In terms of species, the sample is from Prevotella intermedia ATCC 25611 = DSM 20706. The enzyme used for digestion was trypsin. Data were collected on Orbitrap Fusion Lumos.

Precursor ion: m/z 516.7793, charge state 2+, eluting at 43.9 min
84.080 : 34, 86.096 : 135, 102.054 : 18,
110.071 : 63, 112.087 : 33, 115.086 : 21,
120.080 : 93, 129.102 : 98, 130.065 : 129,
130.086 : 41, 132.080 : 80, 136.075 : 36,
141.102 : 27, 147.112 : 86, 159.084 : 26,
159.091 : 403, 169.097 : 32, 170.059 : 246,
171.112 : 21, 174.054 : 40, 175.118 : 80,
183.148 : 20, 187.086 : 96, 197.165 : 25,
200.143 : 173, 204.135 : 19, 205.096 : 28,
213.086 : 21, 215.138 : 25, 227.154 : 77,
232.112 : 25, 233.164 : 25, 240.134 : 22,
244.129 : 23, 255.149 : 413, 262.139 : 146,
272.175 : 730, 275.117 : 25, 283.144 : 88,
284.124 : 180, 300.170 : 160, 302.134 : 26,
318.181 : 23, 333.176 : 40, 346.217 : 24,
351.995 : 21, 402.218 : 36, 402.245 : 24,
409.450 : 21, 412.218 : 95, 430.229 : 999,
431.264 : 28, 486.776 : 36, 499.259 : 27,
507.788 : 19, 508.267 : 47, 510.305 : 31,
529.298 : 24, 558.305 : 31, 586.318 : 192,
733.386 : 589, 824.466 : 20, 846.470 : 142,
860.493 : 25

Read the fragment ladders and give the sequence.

The precursor sits at m/z 516.7793 with charge 2+, so the neutral mass is 1031.544 Da.

y ions: C-terminus first, starting mass water plus a proton (19.018):
y1 147.112: +128.094 = K
y2 262.139: +115.027 = D
y3 333.176: +71.037 = A
y4 430.229: +97.053 = P
y5 529.298: +99.069 = V
y6 586.318: +57.020 = G
y7 733.386: +147.068 = F
y8 846.470: +113.084 = L/I
Last y -> MH+ (whole peptide): 186.08 = W

The peptide matched here is WLFGVPADK; its mass is calculated as 1031.544 Da. Caveat: nothing in these steps tells L from I.

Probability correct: 0.99
Marked peaks:
m/z 147.112: y1
m/z 262.139: y2
m/z 333.176: y3
m/z 430.229: y4
m/z 529.298: y5
m/z 586.318: y6
m/z 733.386: y7
m/z 846.470: y8
m/z 300.170: b2
m/z 129.102: y1-H2O
m/z 130.086: y1-NH3
m/z 244.129: y2-H2O
m/z 412.218: y4-H2O
m/z 272.175: a2
m/z 508.267: parent-NH3++
m/z 141.102: internal PA-CO
m/z 169.097: internal PA
m/z 205.096: internal FG
m/z 284.124: internal PAD
m/z 318.181: internal LFG
m/z 84.080: immonium K-NH3
m/z 86.096: immonium L/I
m/z 120.080: immonium F
m/z 159.091: immonium W